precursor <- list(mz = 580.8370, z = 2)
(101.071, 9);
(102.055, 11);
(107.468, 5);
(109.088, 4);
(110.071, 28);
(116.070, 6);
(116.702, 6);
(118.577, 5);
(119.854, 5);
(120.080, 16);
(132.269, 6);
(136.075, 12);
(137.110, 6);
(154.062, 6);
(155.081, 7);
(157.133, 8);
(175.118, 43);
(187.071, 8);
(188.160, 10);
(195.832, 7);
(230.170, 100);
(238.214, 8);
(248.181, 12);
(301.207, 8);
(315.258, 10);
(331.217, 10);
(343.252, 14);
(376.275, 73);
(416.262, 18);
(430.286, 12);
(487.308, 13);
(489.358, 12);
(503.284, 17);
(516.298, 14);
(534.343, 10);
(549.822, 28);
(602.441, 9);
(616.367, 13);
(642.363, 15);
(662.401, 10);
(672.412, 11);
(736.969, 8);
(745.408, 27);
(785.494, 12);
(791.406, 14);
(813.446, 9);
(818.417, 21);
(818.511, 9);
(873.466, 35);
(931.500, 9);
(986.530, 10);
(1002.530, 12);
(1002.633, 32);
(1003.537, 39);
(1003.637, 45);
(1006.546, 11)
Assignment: [+229.1629]-IC[+57.0215]LEQLR
Certainty: 99%
Next best: none
Formula: C47[13C]4H90N13[15N]O14S; Cleavages seen: 6 of 6; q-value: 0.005; From protein: RING-type E3 ubiquitin transferase (TRIM56, A0ABI7W8R6); Taxon: Felis catus; Neutral mass: 1159.659 Da
Peak identities: immonium Q 101.071; immonium E 102.055; y1 175.118; cleaved tag 230.170; a1 315.258; b1 343.252; y3 416.262; b2 503.284; b3 616.367; b4 745.408; y6 818.417; b5 873.466

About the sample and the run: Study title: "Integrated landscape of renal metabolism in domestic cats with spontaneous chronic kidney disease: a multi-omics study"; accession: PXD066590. Taxon: Felis catus. The sample: material: kidney cortex. Enzyme: trypsin. Instrument of acquisition: Orbitrap Fusion Lumos.